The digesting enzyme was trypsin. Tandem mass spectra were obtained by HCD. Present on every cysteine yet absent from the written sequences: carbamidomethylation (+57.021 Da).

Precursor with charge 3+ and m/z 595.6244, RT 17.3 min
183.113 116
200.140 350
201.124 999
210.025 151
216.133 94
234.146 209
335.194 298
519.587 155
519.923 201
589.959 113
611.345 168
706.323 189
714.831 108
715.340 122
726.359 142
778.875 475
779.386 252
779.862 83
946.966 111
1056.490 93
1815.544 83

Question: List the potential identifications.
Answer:
1. DIKEDKDTNDYITSK (very high)

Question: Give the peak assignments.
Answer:
201.124: a2
216.133: y2-H2O
234.146: y2
335.194: y3
519.587: y13³⁺
519.923: y13³⁺ isotope
611.345: y5
706.323: y12-NH3²⁺
714.831: y12²⁺
778.875: y13²⁺
1056.490: y9